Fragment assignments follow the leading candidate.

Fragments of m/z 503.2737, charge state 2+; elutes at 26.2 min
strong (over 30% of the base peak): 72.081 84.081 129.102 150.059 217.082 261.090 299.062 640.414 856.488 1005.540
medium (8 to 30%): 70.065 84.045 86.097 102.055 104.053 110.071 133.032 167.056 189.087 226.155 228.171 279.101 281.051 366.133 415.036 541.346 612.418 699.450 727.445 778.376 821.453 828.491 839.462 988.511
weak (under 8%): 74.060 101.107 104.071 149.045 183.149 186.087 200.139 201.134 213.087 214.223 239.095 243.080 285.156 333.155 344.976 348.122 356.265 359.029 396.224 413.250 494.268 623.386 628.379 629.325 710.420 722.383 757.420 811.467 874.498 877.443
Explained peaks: 150.06 -> y1, 279.10 -> y2, 366.13 -> y3, 778.38 -> y7, 877.44 -> y8, 228.17 -> b2, 356.27 -> b3, 541.35 -> b5, 640.41 -> b6, 727.45 -> b7, 856.49 -> b8, 261.09 -> y2-H2O, 348.12 -> y3-H2O, 623.39 -> b6-NH3, 710.42 -> b7-NH3, 839.46 -> b8-NH3, 101.11 -> a1, 612.42 -> a6, 699.45 -> a7, 828.49 -> a8, 494.27 -> parent-H2O++, 1005.54 -> parent, 285.16 -> GQV internal, 413.25 -> VKGQ internal, 72.08 -> imm V, 84.05 -> imm E-H2O, 84.08 -> imm K-NH3, 102.06 -> imm E, 104.05 -> imm M
Match: KVKGQVSEM
Probability: 0.99
Calculated monoisotopic mass: 1004.5325 Da | Precursor error: +0.4 ppm | Share of listed intensity explained: 59% | Observed mass: 1004.533 Da

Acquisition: The study covers Homo sapiens and Human immunodeficiency virus 1. Conditions of this sample: strain: CD4.221-C*12:02; material: B lymphoblastoid cells; treatment: HIV-1 NL4-3 PolV472A infection; genotype: virus Pol V472A mutant; time: 3 days post infection; extract: HLA class I peptides (W6/32 immunoprecipitation); fraction: odd fraction pool. No protease digestion was performed before the peptides were measured. Data were collected on Q Exactive HF.